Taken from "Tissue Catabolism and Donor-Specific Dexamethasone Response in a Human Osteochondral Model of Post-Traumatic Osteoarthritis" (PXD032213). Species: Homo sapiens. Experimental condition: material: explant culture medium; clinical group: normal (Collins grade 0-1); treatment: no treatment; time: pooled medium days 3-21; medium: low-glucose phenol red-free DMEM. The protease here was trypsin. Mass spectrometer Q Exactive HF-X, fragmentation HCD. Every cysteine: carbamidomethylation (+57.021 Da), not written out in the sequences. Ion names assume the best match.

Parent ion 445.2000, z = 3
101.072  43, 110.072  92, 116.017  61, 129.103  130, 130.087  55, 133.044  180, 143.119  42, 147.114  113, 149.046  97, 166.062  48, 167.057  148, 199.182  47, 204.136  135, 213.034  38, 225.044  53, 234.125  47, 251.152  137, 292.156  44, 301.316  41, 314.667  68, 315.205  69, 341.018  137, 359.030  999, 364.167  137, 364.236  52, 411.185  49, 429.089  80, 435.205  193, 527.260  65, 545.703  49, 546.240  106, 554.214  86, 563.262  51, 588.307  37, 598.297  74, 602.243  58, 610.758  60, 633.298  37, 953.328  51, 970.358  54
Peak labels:
| m/z | ion |
|---|---|
| 147.11 | y_1 +K |
| 204.14 | y_2 +G |
| 364.17 | y_3 +C |
| 435.21 | y_4 +A |
| 563.26 | y_5 +Q |
| 970.36 | y_8 +CSC |
| 554.21 | y_9^2 +H |
| 610.76 | y_10^2 +L |
| 364.24 | b_3 +ILH |
| 129.10 | y_1-18 |
| 130.09 | y_1-17 |
| 546.24 | y_5-17 |
| 953.33 | y_8-17 |
| 545.70 | y_9-17^2 |
| 602.24 | y_10-17^2 |
| 199.18 | a_2 |
| 411.19 | internal-LHC |
| 101.07 | immonium Q |
| 110.07 | immonium H |
| 133.04 | immonium C(cam) |
Interpretation: ILHCSCQACGK
Estimated confidence: 99%
PTMs: only the fixed ones | Mass error: +3.3 ppm | Intensity explained: 43% | Bond coverage: 8 of 10 | Taxon: Homo sapiens | Measured neutral mass: 1332.578 Da | Stretches of unproven order: C4-C6